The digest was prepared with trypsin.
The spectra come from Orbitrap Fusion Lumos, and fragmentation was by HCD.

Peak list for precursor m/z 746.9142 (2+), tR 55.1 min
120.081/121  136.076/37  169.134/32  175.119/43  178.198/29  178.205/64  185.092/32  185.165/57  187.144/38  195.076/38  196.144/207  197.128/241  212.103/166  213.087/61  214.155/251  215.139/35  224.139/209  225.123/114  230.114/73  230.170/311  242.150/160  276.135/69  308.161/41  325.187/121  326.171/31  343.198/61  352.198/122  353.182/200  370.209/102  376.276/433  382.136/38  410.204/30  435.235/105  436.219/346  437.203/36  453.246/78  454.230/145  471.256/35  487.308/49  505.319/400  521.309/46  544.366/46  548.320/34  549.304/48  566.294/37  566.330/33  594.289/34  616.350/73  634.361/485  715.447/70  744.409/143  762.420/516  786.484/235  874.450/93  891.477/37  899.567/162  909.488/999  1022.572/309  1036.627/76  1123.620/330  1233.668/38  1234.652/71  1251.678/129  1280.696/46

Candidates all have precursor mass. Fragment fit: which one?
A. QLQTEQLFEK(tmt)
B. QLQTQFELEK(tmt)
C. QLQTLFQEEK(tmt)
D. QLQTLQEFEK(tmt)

C, sequence QLQTLFQEEK(tmt). Match counts for b and y ions: 8 for A, 8 for B, 11 for C and 9 for D.

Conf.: 99%
Assigned peaks:
120.081	F immonium
187.144	int. TL-CO
197.128	int. TL-H2O
212.103	int. QT-H2O
214.155	a2
215.139	int. TL
224.139	b2-H2O
225.123	b2-NH3
230.114	int. QT
230.170	intact tag
242.150	b2
276.135	int. FQ
325.187	int. LQT-H2O
343.198	int. LQT
352.198	b3-H2O
353.182	b3-NH3
370.209	b3
376.276	y1
453.246	b4-H2O
454.230	b4-NH3
471.256	b4
487.308	y2-H2O
505.319	y2
566.330	b5-H2O
616.350	y3-H2O
634.361	y3
744.409	y4-H2O
762.420	y4
891.477	y5-H2O
909.488	y5
1022.572	y6
1123.620	y7
1233.668	y8-H2O
1234.652	y8-NH3
1251.678	y8